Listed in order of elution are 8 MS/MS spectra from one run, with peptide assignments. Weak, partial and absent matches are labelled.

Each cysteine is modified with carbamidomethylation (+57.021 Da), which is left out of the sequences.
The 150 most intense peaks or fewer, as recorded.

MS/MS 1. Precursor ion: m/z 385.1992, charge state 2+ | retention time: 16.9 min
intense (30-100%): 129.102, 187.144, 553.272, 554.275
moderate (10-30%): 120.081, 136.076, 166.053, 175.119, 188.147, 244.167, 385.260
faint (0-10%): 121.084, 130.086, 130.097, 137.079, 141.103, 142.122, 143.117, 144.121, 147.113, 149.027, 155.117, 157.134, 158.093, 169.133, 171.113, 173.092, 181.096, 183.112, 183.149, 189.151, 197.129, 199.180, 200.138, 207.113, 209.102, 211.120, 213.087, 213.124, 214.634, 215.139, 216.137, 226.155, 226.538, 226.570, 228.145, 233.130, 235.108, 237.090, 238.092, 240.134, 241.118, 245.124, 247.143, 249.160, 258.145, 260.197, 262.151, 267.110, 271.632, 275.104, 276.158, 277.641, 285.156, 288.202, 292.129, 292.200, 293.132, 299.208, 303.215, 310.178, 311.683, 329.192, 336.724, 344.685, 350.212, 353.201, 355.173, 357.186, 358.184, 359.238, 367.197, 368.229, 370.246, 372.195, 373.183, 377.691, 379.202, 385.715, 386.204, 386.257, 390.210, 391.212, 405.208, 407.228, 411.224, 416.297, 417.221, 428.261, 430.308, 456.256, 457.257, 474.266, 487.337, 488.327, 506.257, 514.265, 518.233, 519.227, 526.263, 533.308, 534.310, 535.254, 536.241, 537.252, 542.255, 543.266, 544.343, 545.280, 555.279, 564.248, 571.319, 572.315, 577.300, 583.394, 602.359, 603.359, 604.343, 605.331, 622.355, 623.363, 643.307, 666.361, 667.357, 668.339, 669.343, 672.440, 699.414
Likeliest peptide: KAVAYAM[Oxidation]
Posterior probability: 0.30
Neutral mass: 768.384 Da
Ions assigned: Y immonium at 136.08, y1 at 166.05, y2-CH4SO at 173.09, y2 at 237.09, b6 at 604.34, b5 at 533.31, b4 at 370.25, Y immonium isotope at 137.08, b3 at 299.21, y6-CH4SO at 577.30, y2 isotope at 238.09, b2 at 200.14, precursor-CH4SO(2+) at 353.20, b5 isotope at 534.31, b2-NH3 at 183.11, y5-CH4SO at 506.26

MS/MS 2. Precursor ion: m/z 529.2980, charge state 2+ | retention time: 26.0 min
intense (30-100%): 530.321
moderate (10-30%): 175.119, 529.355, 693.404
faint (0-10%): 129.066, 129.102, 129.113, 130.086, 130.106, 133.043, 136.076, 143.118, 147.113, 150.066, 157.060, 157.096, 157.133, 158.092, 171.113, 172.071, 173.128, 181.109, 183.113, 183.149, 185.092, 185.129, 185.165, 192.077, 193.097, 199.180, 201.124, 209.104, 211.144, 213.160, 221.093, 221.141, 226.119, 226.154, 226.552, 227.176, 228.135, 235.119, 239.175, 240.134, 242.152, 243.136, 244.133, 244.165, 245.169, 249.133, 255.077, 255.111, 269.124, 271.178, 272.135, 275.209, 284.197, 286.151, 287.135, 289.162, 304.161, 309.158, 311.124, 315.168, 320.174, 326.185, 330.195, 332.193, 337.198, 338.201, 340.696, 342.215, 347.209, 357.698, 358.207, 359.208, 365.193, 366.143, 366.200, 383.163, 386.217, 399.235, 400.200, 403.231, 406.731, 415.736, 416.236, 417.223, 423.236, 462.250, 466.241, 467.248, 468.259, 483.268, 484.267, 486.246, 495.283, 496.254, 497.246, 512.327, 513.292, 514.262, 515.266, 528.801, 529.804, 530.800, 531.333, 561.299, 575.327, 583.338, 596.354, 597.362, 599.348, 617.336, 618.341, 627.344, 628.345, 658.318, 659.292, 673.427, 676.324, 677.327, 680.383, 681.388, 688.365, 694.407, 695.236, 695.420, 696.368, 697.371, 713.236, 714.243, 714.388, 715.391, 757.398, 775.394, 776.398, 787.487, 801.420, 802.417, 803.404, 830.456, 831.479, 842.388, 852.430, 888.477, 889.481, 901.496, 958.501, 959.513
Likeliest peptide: GVAHPLPPNR
Posterior probability: 0.99
Protein match: ABC-type dipeptide/oligopeptide/nickel transport system, permease component (Ferpe_1460, H9UDD6) | Neutral mass: 1056.581 Da | Order not fixed by the main ion series: G1-V2
Ions assigned: y6 at 693.40, y1 at 175.12, y6 isotope at 694.41, a2 at 129.10, a4 at 337.20, y4 at 483.27, b4 at 365.19, y2-NH3 at 272.14, b2 at 157.10, y4-NH3 at 466.24, y1-NH3 at 158.09, y7(2+) at 415.74, a4 isotope at 338.20, y7(2+) isotope at 416.24, y7 at 830.46, y5 at 596.35, y4 isotope at 484.27, y8 at 901.50, b6 at 575.33, b4 isotope at 366.20, b3 at 228.14, y2 at 289.16, a2 isotope at 130.11, y6(2+) at 347.21, y5 isotope at 597.36, internal-PPN at 309.16, y4-NH3 isotope at 467.25, R immonium at 129.11, y3 at 386.22, b5 at 462.25

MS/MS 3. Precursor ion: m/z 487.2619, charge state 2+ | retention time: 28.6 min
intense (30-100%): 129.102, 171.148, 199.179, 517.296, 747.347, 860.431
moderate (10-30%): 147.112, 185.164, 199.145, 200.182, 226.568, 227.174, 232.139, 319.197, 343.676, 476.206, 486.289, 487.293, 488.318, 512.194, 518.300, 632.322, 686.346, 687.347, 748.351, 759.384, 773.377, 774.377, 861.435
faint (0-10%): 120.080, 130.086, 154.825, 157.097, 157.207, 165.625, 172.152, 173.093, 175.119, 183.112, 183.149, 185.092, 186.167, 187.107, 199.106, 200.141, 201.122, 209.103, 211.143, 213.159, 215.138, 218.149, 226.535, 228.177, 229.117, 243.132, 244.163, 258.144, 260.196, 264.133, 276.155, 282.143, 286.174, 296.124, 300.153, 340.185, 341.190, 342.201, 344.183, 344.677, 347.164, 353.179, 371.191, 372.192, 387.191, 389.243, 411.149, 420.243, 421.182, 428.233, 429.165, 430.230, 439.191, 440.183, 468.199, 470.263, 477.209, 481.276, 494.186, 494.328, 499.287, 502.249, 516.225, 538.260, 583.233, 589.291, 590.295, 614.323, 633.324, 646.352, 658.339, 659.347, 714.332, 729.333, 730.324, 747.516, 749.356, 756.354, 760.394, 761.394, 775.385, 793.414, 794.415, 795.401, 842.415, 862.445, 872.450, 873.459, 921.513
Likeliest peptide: LLDDPTTAK
Posterior probability: 0.99
Protein match: PpiC domain-containing protein (Ferpe_1476, H9UDF2) | Neutral mass: 972.509 Da | Order not fixed by the main ion series: none
Ions assigned: a2 at 199.18, y5 at 517.30, y7 at 747.35, y8 at 860.43, y1-H2O at 129.10, y7 isotope at 748.35, b2 at 227.17, y5 isotope at 518.30, y6 at 632.32, y8 isotope at 861.44, y3 at 319.20, y1 at 147.11, a2 isotope at 200.18, y5-H2O at 499.29, y2 at 218.15, internal-PTT-H2O at 282.14, y7 2nd isotope at 749.36, y6 isotope at 633.32, y1-NH3 at 130.09, y7-H2O at 729.33, y4 at 420.24, internal-PTTA at 371.19, y8 2nd isotope at 862.45, internal-PT at 199.11, internal-PTT at 300.15, internal-LD at 229.12, y2-NH3 at 201.12, internal-TA at 173.09, b3 at 342.20, b2 isotope at 228.18, y8-H2O at 842.42, y7-NH3 at 730.32, internal-PTTA isotope at 372.19

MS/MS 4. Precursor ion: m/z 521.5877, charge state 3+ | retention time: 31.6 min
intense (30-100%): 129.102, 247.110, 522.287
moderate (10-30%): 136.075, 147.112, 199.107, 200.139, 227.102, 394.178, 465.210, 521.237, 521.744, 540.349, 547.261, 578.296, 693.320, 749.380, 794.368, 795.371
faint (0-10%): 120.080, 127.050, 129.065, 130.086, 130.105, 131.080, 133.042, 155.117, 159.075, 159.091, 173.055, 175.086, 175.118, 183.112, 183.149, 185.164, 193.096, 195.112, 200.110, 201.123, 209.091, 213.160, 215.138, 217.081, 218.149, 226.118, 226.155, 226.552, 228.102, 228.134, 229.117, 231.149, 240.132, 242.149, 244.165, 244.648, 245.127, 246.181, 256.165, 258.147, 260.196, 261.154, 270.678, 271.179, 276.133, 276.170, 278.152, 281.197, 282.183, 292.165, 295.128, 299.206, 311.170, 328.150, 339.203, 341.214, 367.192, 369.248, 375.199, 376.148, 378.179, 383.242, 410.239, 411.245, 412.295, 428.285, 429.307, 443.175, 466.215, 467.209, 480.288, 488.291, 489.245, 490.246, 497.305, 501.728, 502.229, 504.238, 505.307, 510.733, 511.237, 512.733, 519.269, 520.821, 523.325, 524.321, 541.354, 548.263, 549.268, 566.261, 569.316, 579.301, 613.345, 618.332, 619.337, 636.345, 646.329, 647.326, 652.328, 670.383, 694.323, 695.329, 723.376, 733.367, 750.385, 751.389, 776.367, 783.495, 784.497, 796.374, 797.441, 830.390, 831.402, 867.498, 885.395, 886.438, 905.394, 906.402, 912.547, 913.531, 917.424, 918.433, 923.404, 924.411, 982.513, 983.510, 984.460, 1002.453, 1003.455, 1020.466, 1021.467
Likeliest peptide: RFEGGVSCTWHVK
Posterior probability: 0.60
Neutral mass: 1561.741 Da
Ions assigned: y1-H2O at 129.10, y1 at 147.11, b5 at 547.26, y1-NH3 at 130.09, F immonium at 120.08, y1-H2O isotope at 130.11, b6 at 646.33, a6 at 618.33, C(cam) immonium at 133.04, b5 isotope at 548.26, y7 at 917.42, y3 at 383.24, y6 at 830.39, W immonium at 159.09, a5 at 519.27, b7 at 733.37, b7(2+) at 367.19, y4 at 569.32, a6 isotope at 619.34, y7 isotope at 918.43, y2 at 246.18, b5 2nd isotope at 549.27

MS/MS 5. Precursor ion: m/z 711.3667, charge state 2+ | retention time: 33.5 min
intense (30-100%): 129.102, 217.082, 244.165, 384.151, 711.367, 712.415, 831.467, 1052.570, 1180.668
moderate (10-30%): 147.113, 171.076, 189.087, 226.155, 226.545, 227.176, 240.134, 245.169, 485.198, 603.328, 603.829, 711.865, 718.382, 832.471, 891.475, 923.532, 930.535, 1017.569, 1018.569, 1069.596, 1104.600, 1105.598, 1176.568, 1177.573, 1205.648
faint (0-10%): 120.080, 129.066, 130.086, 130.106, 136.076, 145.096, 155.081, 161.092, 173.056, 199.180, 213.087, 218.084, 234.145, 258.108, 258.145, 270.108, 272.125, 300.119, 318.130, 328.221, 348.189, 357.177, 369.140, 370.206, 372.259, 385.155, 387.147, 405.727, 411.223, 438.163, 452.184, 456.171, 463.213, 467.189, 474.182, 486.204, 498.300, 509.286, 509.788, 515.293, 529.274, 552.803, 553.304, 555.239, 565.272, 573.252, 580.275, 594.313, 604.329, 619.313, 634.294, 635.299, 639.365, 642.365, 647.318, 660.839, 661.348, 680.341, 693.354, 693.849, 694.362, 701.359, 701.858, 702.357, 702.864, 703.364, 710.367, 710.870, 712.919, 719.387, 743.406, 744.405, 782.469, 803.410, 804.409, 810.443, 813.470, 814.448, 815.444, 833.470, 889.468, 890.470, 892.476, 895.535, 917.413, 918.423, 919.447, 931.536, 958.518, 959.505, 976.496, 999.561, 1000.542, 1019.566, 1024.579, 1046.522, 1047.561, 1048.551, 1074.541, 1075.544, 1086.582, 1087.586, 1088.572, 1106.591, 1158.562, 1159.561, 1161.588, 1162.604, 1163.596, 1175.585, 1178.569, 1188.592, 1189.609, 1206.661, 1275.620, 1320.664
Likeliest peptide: TDTSSVIVRDNSK
Posterior probability: 0.99
Protein match: Hydrogenase, Fe-only (Ferpe_0862, H9UBT3) | Neutral mass: 1420.719 Da | Order not fixed by the main ion series: none
Ions assigned: precursor(2+) at 711.37, y1-H2O at 129.10, y7 at 831.47, b2 at 217.08, y9 at 1017.57, precursor(2+) isotope at 711.87, y10 at 1104.60, y8 at 930.54, y6 at 718.38, y11(2+) at 603.33, y1 at 147.11, y7 isotope at 832.47, a2 at 189.09, y9 isotope at 1018.57, y11 at 1205.65, y10 isotope at 1105.60, y11(2+) isotope at 603.83, b3 at 318.13, y5 at 619.31, y8 isotope at 931.54, precursor-H2O(2+) at 702.36, y11 isotope at 1206.66, precursor-H2O(2+) 2nd isotope at 703.36, y7-NH3 at 814.45, precursor-H2O(2+) isotope at 702.86, y1-NH3 at 130.09, y6-NH3 at 701.36, b4-H2O at 387.15, b11 at 1188.59, b5-H2O at 474.18, b6-H2O at 573.25, y2 at 234.15, b3-H2O at 300.12, y6 isotope at 719.39, y3 at 348.19, b10 at 1074.54, y10(2+) at 552.80, y12(2+) at 660.84, y7 2nd isotope at 833.47, b8 at 803.41, y9-NH3 at 1000.54, y4 at 463.21, y9(2+) at 509.29, b8 isotope at 804.41, y10(2+) isotope at 553.30, y10-H2O at 1086.58, b12 at 1275.62, y9(2+) isotope at 509.79, y1-H2O isotope at 130.11, b9 at 959.51, b10 isotope at 1075.54, y9-H2O at 999.56, b2 isotope at 218.08, y9 2nd isotope at 1019.57, y11(2+) 2nd isotope at 604.33, y12 at 1320.66

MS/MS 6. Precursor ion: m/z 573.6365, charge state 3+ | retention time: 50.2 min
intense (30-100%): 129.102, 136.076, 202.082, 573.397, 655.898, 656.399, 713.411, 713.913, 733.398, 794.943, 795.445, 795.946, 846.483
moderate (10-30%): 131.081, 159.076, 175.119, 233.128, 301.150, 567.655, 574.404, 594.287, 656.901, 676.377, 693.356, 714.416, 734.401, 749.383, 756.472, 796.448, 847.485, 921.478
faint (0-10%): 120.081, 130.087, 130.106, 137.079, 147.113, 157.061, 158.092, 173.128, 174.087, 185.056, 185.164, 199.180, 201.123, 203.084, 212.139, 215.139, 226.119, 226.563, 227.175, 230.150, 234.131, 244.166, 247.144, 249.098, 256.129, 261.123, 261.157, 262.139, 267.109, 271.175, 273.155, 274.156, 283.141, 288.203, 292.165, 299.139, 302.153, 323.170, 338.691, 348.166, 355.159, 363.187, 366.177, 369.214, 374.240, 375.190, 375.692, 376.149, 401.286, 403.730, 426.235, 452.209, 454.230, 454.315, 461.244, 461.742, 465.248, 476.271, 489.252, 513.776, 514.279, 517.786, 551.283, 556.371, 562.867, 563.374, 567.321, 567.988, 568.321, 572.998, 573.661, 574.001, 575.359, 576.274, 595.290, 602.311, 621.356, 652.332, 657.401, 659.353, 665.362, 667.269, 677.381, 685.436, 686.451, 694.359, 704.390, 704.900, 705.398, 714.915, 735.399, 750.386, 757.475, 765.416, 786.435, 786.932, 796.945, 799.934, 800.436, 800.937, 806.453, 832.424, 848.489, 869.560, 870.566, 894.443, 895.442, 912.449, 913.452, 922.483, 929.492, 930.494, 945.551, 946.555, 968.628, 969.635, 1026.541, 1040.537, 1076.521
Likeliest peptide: EHVIDVPPQEVITKD
Posterior probability: 0.98
Protein match: Membrane protease subunit, stomatin/prohibitin (Ferpe_0943, H9UC10) | Neutral mass: 1717.888 Da | Order not fixed by the main ion series: E1-H2, I4-D5, P8-V11, K14-D15
Ions assigned: b6 at 693.36, b5 at 594.29, y8 at 929.49, b6 isotope at 694.36, b3 at 366.18, y9(2+) at 513.78, b2 at 267.11, b5-H2O at 576.27, y9(2+) isotope at 514.28, b5 isotope at 595.29, y8 isotope at 930.49, y2 at 262.14, y3 at 363.19, a6 at 665.36, y8(2+) at 465.25, b2-H2O at 249.10, y4 at 476.27, b3-H2O at 348.17, y9 at 1026.54

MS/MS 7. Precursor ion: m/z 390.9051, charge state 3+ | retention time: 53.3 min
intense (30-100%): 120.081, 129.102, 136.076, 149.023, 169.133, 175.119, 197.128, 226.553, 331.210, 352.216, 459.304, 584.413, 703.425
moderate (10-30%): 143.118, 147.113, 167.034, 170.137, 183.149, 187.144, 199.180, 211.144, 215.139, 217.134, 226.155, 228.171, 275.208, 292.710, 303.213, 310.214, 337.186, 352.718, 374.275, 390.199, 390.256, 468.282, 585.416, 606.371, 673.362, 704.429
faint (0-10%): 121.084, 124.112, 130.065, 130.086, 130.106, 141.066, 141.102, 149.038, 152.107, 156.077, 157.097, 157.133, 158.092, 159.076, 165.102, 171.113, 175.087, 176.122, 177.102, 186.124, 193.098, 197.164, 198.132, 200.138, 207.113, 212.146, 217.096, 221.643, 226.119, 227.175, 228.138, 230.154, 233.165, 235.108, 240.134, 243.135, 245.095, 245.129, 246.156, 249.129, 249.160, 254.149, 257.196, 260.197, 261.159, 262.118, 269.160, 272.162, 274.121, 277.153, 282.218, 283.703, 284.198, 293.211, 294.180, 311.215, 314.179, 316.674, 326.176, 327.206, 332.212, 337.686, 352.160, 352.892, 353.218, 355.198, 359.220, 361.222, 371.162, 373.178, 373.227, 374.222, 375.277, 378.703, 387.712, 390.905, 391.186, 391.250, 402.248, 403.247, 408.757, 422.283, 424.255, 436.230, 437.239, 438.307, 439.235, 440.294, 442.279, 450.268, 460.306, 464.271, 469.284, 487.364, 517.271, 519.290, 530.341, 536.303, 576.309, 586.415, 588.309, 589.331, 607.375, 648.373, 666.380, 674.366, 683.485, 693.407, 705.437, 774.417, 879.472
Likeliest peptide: GTLT[Dehydrated]IPFKGVR
Posterior probability: 0.85
Protein match: Carbohydrate ABC transporter membrane protein 2, CUT1 family (Ferpe_0195, H9UA03) | Neutral mass: 1169.693 Da | Order not fixed by the main ion series: G1-T2, G9-V10
Ions assigned: F immonium at 120.08, y6(2+) at 352.22, y4 at 459.30, y6 at 703.43, y1 at 175.12, y3 at 331.21, b4-H2O at 337.19, y5 at 606.37, y6(2+) isotope at 352.72, internal-LT[Dehydrated]I at 310.21, b5 at 468.28, y6 isotope at 704.43, y6(2+) 2nd isotope at 353.22, b4 at 355.20, y4 isotope at 460.31, b2-H2O at 141.07, y5 isotope at 607.38, F immonium isotope at 121.08, b3-H2O at 254.15, precursor(3+) at 390.91, y1-NH3 at 158.09, b2 at 159.08, y3 isotope at 332.21, y7(2+) at 408.76, b5 isotope at 469.28, y4-NH3(2+) at 221.64, y4(2+) at 230.15, internal-LT[Dehydrated]I isotope at 311.22, b3 at 272.16, y6 2nd isotope at 705.44, y4-NH3 at 442.28, y1 isotope at 176.12, internal-T[Dehydrated]IP at 294.18, y3-NH3 at 314.18

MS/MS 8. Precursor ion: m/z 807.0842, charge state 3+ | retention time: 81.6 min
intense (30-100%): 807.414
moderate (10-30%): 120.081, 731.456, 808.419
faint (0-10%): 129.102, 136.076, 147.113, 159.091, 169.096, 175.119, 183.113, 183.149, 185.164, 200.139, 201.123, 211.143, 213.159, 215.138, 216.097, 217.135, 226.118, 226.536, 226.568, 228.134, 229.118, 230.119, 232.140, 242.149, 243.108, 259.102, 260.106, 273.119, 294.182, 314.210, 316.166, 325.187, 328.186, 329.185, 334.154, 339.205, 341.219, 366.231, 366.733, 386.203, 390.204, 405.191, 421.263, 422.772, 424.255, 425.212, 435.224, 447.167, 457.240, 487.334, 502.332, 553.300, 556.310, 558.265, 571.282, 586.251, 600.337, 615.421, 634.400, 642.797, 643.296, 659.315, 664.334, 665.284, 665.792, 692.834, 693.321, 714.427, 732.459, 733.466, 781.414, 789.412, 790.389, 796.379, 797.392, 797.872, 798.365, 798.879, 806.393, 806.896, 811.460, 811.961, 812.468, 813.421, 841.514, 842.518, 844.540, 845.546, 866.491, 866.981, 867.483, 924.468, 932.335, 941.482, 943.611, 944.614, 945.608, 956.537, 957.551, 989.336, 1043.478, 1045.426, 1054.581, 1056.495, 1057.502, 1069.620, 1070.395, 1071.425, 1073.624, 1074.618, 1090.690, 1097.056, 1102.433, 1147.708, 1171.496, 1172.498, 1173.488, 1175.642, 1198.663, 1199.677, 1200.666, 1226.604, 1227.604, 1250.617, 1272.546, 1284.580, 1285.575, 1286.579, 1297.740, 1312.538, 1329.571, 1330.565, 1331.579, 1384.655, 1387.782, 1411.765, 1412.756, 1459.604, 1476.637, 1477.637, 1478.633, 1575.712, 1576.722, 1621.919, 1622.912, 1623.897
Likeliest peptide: NLIGEHTDYNDGFVLPFAIKR
Posterior probability: 0.99
Protein match: Galactokinase (Ferpe_0844, H9UBR7) | Neutral mass: 2418.231 Da | Order not fixed by the main ion series: N1-L2, G4-H6, T7-Y9, N10-D11, A18-K20
Ions assigned: y6 at 731.46, F immonium at 120.08, y1 at 175.12, y6 isotope at 732.46, a2 at 200.14, y7 at 844.54, b2 at 228.13, y6(2+) at 366.23, b12 at 1329.57, y8 at 943.61, b12 isotope at 1330.57, b13 at 1476.64, y7 isotope at 845.55, b13 isotope at 1477.64, y6(2+) isotope at 366.73, Y immonium at 136.08, y8 isotope at 944.61, b12(2+) at 665.28, y6 2nd isotope at 733.47, y5 at 634.40, y7(2+) at 422.77, y4 at 487.33, b3 at 341.22, internal-PFA at 316.17, internal-LP-CO at 183.15, b12 2nd isotope at 1331.58, b11 at 1272.55, internal-LP at 211.14, internal-VL-CO at 185.16, b13 2nd isotope at 1478.63, b14 at 1575.71, y10 at 1147.71, b9 at 1043.48, y6-NH3 at 714.43, b14 isotope at 1576.72, internal-VL at 213.16, b13-NH3 at 1459.60, b12-NH3 at 1312.54, b6 at 664.33, b12(2+) isotope at 665.79

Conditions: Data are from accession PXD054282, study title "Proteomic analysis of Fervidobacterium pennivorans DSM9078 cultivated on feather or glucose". Sample source (organism): Fervidobacterium pennivorans DSM 9078. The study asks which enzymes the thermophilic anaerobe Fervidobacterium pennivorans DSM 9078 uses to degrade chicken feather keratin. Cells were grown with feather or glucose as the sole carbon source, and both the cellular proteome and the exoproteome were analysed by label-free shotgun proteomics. Recorded for this sample: strain: DSM 9078; genome: CP003260. Enzyme used for proteolysis: trypsin. Instrument | Orbitrap Exploris 480.